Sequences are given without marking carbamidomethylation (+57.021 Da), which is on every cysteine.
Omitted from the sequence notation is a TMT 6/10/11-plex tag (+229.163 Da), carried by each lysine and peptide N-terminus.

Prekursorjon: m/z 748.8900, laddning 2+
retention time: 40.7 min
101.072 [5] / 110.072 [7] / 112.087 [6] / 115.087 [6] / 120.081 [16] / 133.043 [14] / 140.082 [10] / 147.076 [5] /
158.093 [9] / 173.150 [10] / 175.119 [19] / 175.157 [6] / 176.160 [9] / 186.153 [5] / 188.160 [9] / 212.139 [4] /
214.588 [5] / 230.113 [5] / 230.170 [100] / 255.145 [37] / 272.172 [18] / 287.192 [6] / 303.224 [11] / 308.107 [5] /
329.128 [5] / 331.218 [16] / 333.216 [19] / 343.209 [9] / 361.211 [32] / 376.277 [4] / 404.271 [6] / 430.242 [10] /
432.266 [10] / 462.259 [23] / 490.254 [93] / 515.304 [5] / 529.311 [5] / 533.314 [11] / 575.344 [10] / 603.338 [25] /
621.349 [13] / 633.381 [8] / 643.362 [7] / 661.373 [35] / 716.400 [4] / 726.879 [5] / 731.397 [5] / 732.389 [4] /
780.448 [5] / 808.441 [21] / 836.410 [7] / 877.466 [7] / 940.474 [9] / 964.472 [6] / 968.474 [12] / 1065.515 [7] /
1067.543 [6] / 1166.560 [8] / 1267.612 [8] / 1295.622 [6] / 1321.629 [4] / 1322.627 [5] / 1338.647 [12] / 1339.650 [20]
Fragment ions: imm Q at 101.072; imm R-NH3 at 112.087; imm F at 120.081; imm C(cam) at 133.043; y1-NH3 at 158.093; y1 at 175.119; whole tag at 230.170; y2-NH3 at 255.145; y2 at 272.172; a1 at 303.224; b1 at 331.218; y3 at 343.209; a2 at 404.271; y4 at 430.242; b2 at 432.266; b3-H2O at 515.304; y5 at 529.311; b3 at 533.314; a4 at 633.381; b4-H2O at 643.362; b4 at 661.373; a5 at 780.448; b5 at 808.441; y7 at 836.410; a6 at 940.474; y8 at 964.472; b6 at 968.474; y9 at 1065.515; b7 at 1067.543; y10 at 1166.560
Call: TTTQFCVSAPR
Match confidence: 0.99
Modifications: only the fixed ones
Formula: C61[13C]4H106N17[15N]O20S
Calculated monoisotopic mass: 1495.7656 Da
Precursor mass error: -0.1 ppm
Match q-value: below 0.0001
From protein: Obscurin (Obscn, A2AAJ9)
Location: 497-507
Organism: Mus musculus
Precursor neutral mass: 1495.765 Da
Residues whose order the peaks leave open: none

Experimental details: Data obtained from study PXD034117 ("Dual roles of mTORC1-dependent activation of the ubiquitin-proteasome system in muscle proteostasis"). organism=Mus musculus. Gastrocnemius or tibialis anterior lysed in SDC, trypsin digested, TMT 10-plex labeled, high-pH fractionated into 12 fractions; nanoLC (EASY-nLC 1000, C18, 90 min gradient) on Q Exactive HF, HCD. The sample: material: skeletal muscle. The sample was digested using trypsin. The peptides were measured on Q Exactive HF.